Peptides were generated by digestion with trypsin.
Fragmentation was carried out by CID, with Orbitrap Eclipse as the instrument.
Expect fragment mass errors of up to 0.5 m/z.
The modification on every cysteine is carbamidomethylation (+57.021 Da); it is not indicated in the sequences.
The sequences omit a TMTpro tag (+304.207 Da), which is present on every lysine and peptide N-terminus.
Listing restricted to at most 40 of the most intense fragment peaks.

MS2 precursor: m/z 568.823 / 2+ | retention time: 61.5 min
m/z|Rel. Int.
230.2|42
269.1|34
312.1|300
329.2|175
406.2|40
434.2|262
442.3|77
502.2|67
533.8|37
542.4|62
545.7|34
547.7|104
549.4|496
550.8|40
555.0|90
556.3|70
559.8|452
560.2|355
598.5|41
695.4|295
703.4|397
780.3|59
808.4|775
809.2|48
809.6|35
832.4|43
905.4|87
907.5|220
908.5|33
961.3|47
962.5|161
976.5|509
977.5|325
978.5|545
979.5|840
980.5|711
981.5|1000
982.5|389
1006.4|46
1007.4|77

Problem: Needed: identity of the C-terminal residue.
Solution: Arginine, i.e. R.

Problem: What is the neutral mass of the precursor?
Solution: It is 1135.631 Da, since (m/z − 1.00728) × 2 gives that value.

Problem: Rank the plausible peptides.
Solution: EFNLPGR
How sure: firm
Other contenders: none

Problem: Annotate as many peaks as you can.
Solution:
  312.1 y(3)-NH3
  329.2 y(3)
  406.2 a(1)
  434.2 b(1)
  442.3 y(4)
  556.3 y(5)
  559.8 parent-H2O^2
  695.4 b(3)
  703.4 y(6)
  808.4 b(4)
  905.4 b(5)
  962.5 b(6)

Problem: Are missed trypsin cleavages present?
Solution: Count: 0.

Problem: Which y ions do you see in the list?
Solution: y3, y4, y5 and y6.

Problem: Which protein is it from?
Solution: Secreted protein (KY5_7878, A0A291QN11), residues 338 to 344.

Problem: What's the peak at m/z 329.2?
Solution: The ion y(3) accounts for m/z 329.2: the last 3 residues (PGR), charge 1+.